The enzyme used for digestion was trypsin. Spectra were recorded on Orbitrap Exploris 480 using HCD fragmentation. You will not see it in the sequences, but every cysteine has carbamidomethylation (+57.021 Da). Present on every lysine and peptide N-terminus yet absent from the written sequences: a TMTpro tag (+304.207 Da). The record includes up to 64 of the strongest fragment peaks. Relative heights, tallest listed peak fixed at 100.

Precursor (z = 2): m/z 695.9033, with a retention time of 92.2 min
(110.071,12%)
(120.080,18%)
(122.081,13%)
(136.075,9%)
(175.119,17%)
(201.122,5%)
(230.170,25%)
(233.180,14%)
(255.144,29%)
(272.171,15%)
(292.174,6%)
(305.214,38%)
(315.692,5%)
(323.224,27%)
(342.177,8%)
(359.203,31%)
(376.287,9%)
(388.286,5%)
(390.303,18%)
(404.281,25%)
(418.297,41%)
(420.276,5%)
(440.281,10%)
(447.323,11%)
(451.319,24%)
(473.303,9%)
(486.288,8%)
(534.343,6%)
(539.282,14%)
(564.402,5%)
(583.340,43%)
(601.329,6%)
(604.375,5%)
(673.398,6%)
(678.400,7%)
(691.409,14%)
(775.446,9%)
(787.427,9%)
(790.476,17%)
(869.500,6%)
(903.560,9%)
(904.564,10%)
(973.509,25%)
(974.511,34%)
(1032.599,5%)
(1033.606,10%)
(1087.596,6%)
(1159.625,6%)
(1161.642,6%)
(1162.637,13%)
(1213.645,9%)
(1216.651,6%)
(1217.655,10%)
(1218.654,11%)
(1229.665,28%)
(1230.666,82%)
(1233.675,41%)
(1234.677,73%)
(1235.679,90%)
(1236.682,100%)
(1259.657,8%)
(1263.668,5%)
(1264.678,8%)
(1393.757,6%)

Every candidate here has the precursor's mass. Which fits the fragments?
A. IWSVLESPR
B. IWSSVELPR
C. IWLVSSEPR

Option A. Matched b and y ions: 12 for A, 7 for B and 7 for C.

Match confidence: confident, 99%
Peak annotations:
y1	175.12
y2-NH3	255.14
y2	272.17
intact tag	305.21
y3-NH3	342.18
y3	359.20
a1	390.30
b1	418.30
y5	601.33
b2	604.38
b3-H2O	673.40
b3	691.41
y7	787.43
b4	790.48
b5	903.56
y8	973.51
b6	1032.60